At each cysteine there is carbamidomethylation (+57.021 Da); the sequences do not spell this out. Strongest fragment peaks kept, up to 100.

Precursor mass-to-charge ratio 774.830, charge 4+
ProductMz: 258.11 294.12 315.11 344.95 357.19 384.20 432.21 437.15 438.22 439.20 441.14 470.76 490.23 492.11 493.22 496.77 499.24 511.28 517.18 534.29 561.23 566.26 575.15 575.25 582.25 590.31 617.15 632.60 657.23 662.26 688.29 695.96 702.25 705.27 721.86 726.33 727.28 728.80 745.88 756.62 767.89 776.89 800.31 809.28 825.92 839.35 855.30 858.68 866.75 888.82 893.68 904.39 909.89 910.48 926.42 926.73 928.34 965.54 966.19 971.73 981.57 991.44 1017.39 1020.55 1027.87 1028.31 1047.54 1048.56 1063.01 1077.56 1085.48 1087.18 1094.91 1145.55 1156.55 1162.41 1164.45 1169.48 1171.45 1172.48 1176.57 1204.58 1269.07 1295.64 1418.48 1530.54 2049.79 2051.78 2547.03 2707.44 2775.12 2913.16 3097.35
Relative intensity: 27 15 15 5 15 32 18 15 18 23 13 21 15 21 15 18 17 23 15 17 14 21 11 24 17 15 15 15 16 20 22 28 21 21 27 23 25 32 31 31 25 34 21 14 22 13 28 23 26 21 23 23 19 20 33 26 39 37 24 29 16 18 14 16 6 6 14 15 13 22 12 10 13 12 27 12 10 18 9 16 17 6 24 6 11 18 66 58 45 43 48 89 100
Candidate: LAHVENVFHPVECSYCHCESMMGFR
Match probability: 60%
Fragment ions: y16 = 2049.79, b23 = 2775.12, y20 = 2547.03, y23++++ = 728.80, b8 = 910.48, y4-NH3 = 493.22, b9 = 1047.54, y8 = 1017.39, y7-H2O = 839.35

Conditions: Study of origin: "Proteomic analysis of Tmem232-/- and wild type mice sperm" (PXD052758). Species of origin: Mus musculus. Cleavage enzyme: trypsin. The measurements were made on timsTOF Pro. Where isotope peaks gave a fragment's charge, it was converted to its singly charged m/z.